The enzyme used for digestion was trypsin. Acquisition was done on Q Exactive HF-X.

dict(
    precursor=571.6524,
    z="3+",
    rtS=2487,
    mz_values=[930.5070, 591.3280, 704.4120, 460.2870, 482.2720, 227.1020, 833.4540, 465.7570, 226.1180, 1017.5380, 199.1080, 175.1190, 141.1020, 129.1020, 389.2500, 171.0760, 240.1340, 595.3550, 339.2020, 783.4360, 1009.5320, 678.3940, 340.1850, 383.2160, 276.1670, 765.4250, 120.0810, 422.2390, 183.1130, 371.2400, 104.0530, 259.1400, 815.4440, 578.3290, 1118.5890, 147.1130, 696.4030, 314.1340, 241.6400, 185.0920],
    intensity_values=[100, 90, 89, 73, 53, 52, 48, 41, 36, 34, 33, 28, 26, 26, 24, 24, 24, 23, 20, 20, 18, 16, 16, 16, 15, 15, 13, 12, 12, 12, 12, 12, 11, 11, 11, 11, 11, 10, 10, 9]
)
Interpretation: (cam)-KAPQLTSPELMALTR
Confidence: 40%
Could also be: K(cam)APQLTSPELMALTR 25%
Identified fragments (best match):
m/z 104.05: M immonium
m/z 120.08: b(2)-H2O 2+
m/z 175.12: y(1)
m/z 185.09: int SP
m/z 199.11: int PE-CO
m/z 226.12: int PQ
m/z 227.10: int PE
m/z 240.13: b(2)-NH3
m/z 241.64: b(4) 2+
m/z 259.14: y(2)-NH3
m/z 276.17: y(2)
m/z 314.13: int SPE
m/z 339.20: int PQL
m/z 340.19: int PEL
m/z 371.24: y(3)-H2O
m/z 383.22: b(7)-H2O 2+
m/z 389.25: y(3)
m/z 460.29: y(4)
m/z 465.76: y(8) 2+
m/z 482.27: b(4)
m/z 578.33: b(5)-NH3
m/z 591.33: y(5)
m/z 595.36: b(5)
m/z 678.39: b(6)-H2O
m/z 696.40: b(6)
m/z 704.41: y(6)
m/z 765.43: b(7)-H2O
m/z 783.44: b(7)
m/z 815.44: y(7)-H2O
m/z 833.45: y(7)
m/z 930.51: y(8)
m/z 1009.53: b(9)
m/z 1017.54: y(9)
m/z 1118.59: y(10)